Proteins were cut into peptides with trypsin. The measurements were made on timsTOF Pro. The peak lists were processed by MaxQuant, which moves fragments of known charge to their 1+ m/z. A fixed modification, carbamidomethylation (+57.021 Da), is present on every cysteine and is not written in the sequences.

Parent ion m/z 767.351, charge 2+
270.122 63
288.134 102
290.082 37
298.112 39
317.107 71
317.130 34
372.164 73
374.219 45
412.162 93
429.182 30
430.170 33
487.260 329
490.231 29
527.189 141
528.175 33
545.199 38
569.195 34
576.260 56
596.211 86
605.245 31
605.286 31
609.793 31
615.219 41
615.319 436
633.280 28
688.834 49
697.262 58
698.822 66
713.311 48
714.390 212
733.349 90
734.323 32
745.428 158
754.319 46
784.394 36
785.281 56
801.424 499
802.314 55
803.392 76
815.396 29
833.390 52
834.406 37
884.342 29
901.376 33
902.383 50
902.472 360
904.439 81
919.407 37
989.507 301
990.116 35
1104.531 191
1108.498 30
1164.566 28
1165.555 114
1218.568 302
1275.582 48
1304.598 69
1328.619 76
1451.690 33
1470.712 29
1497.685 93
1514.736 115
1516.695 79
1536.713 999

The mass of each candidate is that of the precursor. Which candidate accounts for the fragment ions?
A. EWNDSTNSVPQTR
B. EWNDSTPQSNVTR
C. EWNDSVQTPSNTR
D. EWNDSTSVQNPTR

D = EWNDSTSVQNPTR. Matched b and y ions stand at 8 for A, 8 for B, 8 for C and 11 for D.

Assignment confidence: 99%
Peaks accounted for: 288.134 is a2, 317.107 is int NDS, 412.162 is b3-H2O, 430.170 is b3, 487.260 is y4, 527.189 is b4-H2O, 528.175 is b4-NH3, 545.199 is b4, 609.793 is y11^2, 615.319 is y5, 714.390 is y6, 784.394 is y7-NH3, 801.424 is y7, 802.314 is b7-H2O, 901.376 is b8-H2O, 902.472 is y8, 989.507 is y9, 1104.531 is y10, 1218.568 is y11